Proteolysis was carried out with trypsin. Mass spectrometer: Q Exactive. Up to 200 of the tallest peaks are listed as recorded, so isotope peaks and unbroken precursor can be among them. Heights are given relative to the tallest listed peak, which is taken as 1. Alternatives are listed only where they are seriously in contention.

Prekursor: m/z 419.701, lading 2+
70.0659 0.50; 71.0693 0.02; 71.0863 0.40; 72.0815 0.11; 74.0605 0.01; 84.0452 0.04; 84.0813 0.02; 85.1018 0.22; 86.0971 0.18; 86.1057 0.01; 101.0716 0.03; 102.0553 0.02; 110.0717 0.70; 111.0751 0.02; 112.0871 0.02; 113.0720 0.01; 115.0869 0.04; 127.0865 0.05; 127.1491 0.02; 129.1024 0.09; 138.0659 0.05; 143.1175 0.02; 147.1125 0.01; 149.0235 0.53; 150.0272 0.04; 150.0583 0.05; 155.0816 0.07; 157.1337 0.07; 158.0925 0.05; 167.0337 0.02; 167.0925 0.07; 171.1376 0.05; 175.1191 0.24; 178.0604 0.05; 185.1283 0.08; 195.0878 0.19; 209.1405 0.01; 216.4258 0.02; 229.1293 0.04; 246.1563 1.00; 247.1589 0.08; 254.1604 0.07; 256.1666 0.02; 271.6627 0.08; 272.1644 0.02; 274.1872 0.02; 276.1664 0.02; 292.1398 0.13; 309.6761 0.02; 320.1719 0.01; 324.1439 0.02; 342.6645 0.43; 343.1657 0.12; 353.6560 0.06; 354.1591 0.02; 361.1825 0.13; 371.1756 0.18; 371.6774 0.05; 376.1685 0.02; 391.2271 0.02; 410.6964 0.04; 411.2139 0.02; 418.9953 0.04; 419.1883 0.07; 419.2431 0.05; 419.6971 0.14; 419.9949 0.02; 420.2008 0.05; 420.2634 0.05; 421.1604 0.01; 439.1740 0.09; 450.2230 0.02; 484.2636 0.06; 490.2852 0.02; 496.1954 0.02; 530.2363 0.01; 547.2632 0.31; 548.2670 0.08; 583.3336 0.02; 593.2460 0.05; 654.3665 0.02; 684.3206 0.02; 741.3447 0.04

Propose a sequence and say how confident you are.
PGHWDAR, 99%

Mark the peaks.
70.0659 immonium P; 71.0693 immonium P 13C; 110.0717 immonium H; 111.0751 immonium H 13C; 112.0871 immonium R-NH3; 127.0865 a2; 155.0816 b2; 158.0925 y1-NH3; 167.0925 GH-CO internal; 175.1191 y1; 195.0878 GH internal; 229.1293 y2-NH3; 246.1563 y2; 247.1589 y2 13C; 292.1398 b3; 324.1439 HW internal; 342.6645 y5 2+; 343.1657 y5 2+ 13C; 361.1825 y3; 371.1756 y6 2+; 371.6774 y6 2+ 13C; 410.6964 precursor-H2O 2+; 439.1740 HWD internal; 496.1954 GHWD internal; 530.2363 y4-NH3; 547.2632 y4; 548.2670 y4 13C; 593.2460 b5; 684.3206 y5; 741.3447 y6

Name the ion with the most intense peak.
Peak at m/z 246.1563, assigned y2: the last 2 residues (AR), charge 1+.